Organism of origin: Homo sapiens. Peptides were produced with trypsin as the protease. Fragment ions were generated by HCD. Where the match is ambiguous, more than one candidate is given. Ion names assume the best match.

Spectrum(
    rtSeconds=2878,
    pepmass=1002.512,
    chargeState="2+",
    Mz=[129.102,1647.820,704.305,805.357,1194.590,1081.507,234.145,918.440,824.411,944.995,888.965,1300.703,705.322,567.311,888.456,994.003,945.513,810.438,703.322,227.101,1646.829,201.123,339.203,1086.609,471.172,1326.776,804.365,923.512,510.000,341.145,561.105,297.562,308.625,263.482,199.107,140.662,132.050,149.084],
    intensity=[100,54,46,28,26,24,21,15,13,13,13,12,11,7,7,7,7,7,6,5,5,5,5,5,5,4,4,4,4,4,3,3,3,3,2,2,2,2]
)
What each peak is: 129.102 [y1-H2O] | 199.107 [TP internal] | 201.123 [a2] | 227.101 [PE internal] | 234.145 [y2] | 339.203 [b3-H2O] | 341.145 [PEN internal] | 471.172 [PEEN(deam) internal] | 567.311 [PENLL internal] | 704.305 [y6] | 805.357 [y7] | 810.438 [b7] | 824.411 [y14++] | 888.456 [y15++] | 888.965 [y15++ isotope] | 918.440 [y8] | 923.512 [b8] | 944.995 [y16++] | 994.003 [precursor-NH3++] | 1081.507 [y9] | 1194.590 [y10] | 1300.703 [b11] | 1647.820 [y14]
What it could be:
1. DLKPENLLYLTPEEN(deam)SK (prob. 99%)
Elemental formula: C89H142N20O32
Calculated mass: 2003.0099 Da
Bonds covered: 9 of 16
Protein match: Calcium/calmodulin-dependent protein kinase type 1G (CAMK1G, Q96NX5)
Species: Homo sapiens
Measured neutral mass: 2003.009 Da
Order not shown by the fragments: P4-L7, P12-N15, S16-K17